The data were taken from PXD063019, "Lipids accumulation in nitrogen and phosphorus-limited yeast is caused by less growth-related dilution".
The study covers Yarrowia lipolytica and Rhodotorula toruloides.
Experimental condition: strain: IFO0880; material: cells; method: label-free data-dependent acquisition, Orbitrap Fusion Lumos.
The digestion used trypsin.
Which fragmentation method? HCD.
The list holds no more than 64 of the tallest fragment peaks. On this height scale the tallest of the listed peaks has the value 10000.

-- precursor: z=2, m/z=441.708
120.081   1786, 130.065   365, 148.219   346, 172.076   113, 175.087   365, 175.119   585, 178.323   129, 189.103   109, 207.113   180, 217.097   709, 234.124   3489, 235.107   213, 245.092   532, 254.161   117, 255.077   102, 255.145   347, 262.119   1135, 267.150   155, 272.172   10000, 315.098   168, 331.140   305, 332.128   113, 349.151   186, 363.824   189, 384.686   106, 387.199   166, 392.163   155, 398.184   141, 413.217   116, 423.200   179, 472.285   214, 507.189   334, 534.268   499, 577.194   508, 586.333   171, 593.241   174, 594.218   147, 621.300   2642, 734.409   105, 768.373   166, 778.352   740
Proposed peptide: NFSFDPR [secure]
Monoisotopic mass: 881.4032 Da; Matched intensity: 83%; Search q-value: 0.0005; Neutral mass: 881.401 Da; Order not fixed by the main ion series: none
Ion assignments: imm. F (120.081) | y1 (175.119) | int(FS-CO) (207.113) | int(FS-H2O) (217.097) | a2 (234.124) | int(FS) (235.107) | b2-NH3 (245.092) | y2-H2O (254.161) | y2-NH3 (255.145) | b2 (262.119) | y2 (272.172) | b3-H2O (331.140) | b3-NH3 (332.128) | b3 (349.151) | y6(2+) (384.686) | y3 (387.199) | y4 (534.268) | b5-H2O (593.241) | b5-NH3 (594.218) | y5 (621.300) | y6 (768.373)